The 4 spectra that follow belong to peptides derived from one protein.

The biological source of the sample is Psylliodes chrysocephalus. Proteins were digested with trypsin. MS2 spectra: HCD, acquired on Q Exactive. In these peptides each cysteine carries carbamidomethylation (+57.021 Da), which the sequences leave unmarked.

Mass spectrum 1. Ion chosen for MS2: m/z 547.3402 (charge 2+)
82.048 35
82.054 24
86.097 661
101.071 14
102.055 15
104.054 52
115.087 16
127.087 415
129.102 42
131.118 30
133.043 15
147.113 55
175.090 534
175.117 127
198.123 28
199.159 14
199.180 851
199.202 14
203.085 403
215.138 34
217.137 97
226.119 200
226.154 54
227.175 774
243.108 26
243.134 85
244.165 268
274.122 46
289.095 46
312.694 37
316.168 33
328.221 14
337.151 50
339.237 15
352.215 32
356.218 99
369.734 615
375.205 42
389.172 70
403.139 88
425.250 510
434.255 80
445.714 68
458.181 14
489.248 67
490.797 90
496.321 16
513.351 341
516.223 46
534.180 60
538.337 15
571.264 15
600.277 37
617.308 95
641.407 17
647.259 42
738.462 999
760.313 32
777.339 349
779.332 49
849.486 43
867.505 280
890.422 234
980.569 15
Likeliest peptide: LLEPQPLKR
ID confidence: 99%
Not ruled out: none found
Peak annotations:
82.048 35 unassigned
82.054 24 unassigned
86.097 661 L/I immonium
101.071 14 Q immonium
102.055 15 E immonium
104.054 52 unassigned
115.087 16 unassigned
127.087 415 unassigned
129.102 42 unassigned
131.118 30 unassigned
133.043 15 unassigned
147.113 55 unassigned
175.090 534 unassigned
175.117 127 y(1)
198.123 28 PQ-28 internal
199.159 14 unassigned
199.180 851 a(2)
199.202 14 unassigned
203.085 403 unassigned
215.138 34 LE-28 internal
217.137 97 unassigned
226.119 200 PQ internal
226.154 54 unassigned
227.175 774 b(2)
243.108 26 unassigned
243.134 85 LE internal
244.165 268 unassigned
274.122 46 unassigned
289.095 46 unassigned
312.694 37 y(5)-17^2
316.168 33 unassigned
328.221 14 a(3)
337.151 50 unassigned
339.237 15 PLK internal
352.215 32 unassigned
356.218 99 b(3)
369.734 615 y(6)^2
375.205 42 unassigned
389.172 70 unassigned
403.139 88 unassigned
425.250 510 y(7)-18^2
434.255 80 y(7)^2
445.714 68 unassigned
458.181 14 unassigned
489.248 67 unassigned
490.797 90 y(8)^2
496.321 16 y(4)-17
513.351 341 y(4)
516.223 46 unassigned
534.180 60 unassigned
538.337 15 precursor-18^2
571.264 15 unassigned
600.277 37 unassigned
617.308 95 unassigned
641.407 17 y(5)
647.259 42 unassigned
738.462 999 y(6)
760.313 32 unassigned
777.339 349 unassigned
779.332 49 unassigned
849.486 43 y(7)-18
867.505 280 y(7)
890.422 234 unassigned
980.569 15 unassigned

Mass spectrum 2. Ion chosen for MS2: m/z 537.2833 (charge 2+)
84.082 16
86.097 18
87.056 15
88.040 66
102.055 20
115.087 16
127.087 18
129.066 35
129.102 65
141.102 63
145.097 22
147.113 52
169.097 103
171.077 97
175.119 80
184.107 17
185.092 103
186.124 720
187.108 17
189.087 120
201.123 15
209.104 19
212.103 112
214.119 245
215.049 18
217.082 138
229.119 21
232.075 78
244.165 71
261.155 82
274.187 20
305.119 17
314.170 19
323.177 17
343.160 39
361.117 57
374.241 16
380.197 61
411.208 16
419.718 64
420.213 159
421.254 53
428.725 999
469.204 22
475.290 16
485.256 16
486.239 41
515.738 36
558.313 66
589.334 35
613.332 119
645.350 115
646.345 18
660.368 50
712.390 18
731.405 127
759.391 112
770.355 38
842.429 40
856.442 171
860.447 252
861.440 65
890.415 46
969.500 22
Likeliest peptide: NVEAANTINK
ID confidence: 99%
Not ruled out: none found
Peak annotations:
84.082 16 K-17 immonium
86.097 18 L/I immonium
87.056 15 a(1)
88.040 66 unassigned
102.055 20 E immonium
115.087 16 unassigned
127.087 18 unassigned
129.066 35 unassigned
129.102 65 y(1)-18
141.102 63 unassigned
145.097 22 unassigned
147.113 52 y(1)
169.097 103 unassigned
171.077 97 unassigned
175.119 80 unassigned
184.107 17 unassigned
185.092 103 unassigned
186.124 720 a(2)
187.108 17 unassigned
189.087 120 unassigned
201.123 15 unassigned
209.104 19 unassigned
212.103 112 unassigned
214.119 245 b(2)
215.049 18 unassigned
217.082 138 unassigned
229.119 21 unassigned
232.075 78 unassigned
244.165 71 unassigned
261.155 82 y(2)
274.187 20 unassigned
305.119 17 unassigned
314.170 19 unassigned
323.177 17 unassigned
343.160 39 b(3)
361.117 57 unassigned
374.241 16 y(3)
380.197 61 unassigned
411.208 16 unassigned
419.718 64 unassigned
420.213 159 unassigned
421.254 53 unassigned
428.725 999 unassigned
469.204 22 unassigned
475.290 16 y(4)
485.256 16 unassigned
486.239 41 unassigned
515.738 36 unassigned
558.313 66 unassigned
589.334 35 y(5)
613.332 119 unassigned
645.350 115 unassigned
646.345 18 unassigned
660.368 50 y(6)
712.390 18 unassigned
731.405 127 y(7)
759.391 112 unassigned
770.355 38 unassigned
842.429 40 unassigned
856.442 171 unassigned
860.447 252 y(8)
861.440 65 unassigned
890.415 46 unassigned
969.500 22 unassigned

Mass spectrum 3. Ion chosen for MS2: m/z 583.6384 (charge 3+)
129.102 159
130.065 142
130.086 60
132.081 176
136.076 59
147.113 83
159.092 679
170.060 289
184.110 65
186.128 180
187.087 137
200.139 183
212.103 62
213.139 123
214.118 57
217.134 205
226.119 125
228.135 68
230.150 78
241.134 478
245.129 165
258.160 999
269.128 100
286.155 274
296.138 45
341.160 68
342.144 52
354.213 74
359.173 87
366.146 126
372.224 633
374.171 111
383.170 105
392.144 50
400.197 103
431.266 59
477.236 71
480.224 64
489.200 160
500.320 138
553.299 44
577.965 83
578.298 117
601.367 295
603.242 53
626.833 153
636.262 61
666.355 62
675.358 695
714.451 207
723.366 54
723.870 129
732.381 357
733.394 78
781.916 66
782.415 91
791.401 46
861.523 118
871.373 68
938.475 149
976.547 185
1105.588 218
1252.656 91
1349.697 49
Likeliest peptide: WVNPFEDFLTKPQK
ID confidence: 99%
Not ruled out: none found
Peak annotations:
129.102 159 y(1)-18
130.065 142 unassigned
130.086 60 y(1)-17
132.081 176 unassigned
136.076 59 unassigned
147.113 83 y(1)
159.092 679 W immonium
170.060 289 unassigned
184.110 65 NP-28 internal
186.128 180 unassigned
187.087 137 unassigned
200.139 183 unassigned
212.103 62 NP internal
213.139 123 unassigned
214.118 57 VN internal
217.134 205 PF-28 internal
226.119 125 PQ internal
228.135 68 unassigned
230.150 78 TK internal
241.134 478 unassigned
245.129 165 PF internal
258.160 999 a(2)
269.128 100 unassigned
286.155 274 b(2)
296.138 45 unassigned
341.160 68 unassigned
342.144 52 unassigned
354.213 74 y(3)-18
359.173 87 NPF internal
366.146 126 unassigned
372.224 633 y(3)
374.171 111 PFE internal
383.170 105 b(3)-17
392.144 50 FED internal
400.197 103 b(3)
431.266 59 y(7)^2
477.236 71 DFLT internal
480.224 64 b(4)-17
489.200 160 PFED internal
500.320 138 y(4)
553.299 44 y(9)^2
577.965 83 precursor-17^3
578.298 117 precursor-17^3 iso1
601.367 295 y(5)
603.242 53 unassigned
626.833 153 y(10)^2
636.262 61 PFEDF internal
666.355 62 y(11)-18^2
675.358 695 y(11)^2
714.451 207 y(6)
723.366 54 unassigned
723.870 129 y(12)-17^2
732.381 357 y(12)^2
733.394 78 unassigned
781.916 66 y(13)^2
782.415 91 y(13)^2 iso1
791.401 46 unassigned
861.523 118 y(7)
871.373 68 unassigned
938.475 149 unassigned
976.547 185 y(8)
1105.588 218 y(9)
1252.656 91 y(10)
1349.697 49 unassigned

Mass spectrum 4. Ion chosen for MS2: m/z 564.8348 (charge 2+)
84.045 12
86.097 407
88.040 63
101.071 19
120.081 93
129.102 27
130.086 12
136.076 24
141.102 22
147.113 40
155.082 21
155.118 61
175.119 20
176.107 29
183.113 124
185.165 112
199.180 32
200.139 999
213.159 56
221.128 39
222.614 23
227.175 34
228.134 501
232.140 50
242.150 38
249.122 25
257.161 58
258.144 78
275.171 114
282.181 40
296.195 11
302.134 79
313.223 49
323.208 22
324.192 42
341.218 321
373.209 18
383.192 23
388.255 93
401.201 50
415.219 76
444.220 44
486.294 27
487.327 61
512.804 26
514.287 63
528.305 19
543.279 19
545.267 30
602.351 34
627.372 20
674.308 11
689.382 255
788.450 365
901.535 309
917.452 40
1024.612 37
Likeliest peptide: NLLVSDVIQK
ID confidence: 99%
Not ruled out: none found
Peak annotations:
84.045 12 Q-17 immonium
86.097 407 L/I immonium
88.040 63 D immonium
101.071 19 Q immonium
120.081 93 unassigned
129.102 27 y(1)-18
130.086 12 y(1)-17
136.076 24 unassigned
141.102 22 unassigned
147.113 40 y(1)
155.082 21 unassigned
155.118 61 unassigned
175.119 20 unassigned
176.107 29 unassigned
183.113 124 unassigned
185.165 112 LV-28 internal
199.180 32 LL-28 internal
200.139 999 a(2)
213.159 56 LV internal
221.128 39 unassigned
222.614 23 unassigned
227.175 34 LL internal
228.134 501 b(2)
232.140 50 unassigned
242.150 38 IQ internal
249.122 25 unassigned
257.161 58 y(2)-18
258.144 78 y(2)-17
275.171 114 y(2)
282.181 40 unassigned
296.195 11 unassigned
302.134 79 VSD internal
313.223 49 a(3)
323.208 22 b(3)-18
324.192 42 b(3)-17
341.218 321 b(3)
373.209 18 unassigned
383.192 23 unassigned
388.255 93 y(3)
401.201 50 VSDV internal
415.219 76 LVSD internal
444.220 44 unassigned
486.294 27 unassigned
487.327 61 y(4)
512.804 26 unassigned
514.287 63 unassigned
528.305 19 unassigned
543.279 19 unassigned
545.267 30 unassigned
602.351 34 y(5)
627.372 20 unassigned
674.308 11 unassigned
689.382 255 y(6)
788.450 365 y(7)
901.535 309 y(8)
917.452 40 unassigned
1024.612 37 unassigned

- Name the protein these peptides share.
  Serpin domain-containing protein (PSYICH_LOCUS8965, A0A9P0GFL0).

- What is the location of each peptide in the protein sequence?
  NVEAANTINK (147-156), WVNPFEDFLTKPQK (193-206), LLEPQPLKR (271-279), NLLVSDVIQK (325-334).

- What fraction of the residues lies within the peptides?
  That is 43 of 397 residues, so 11%.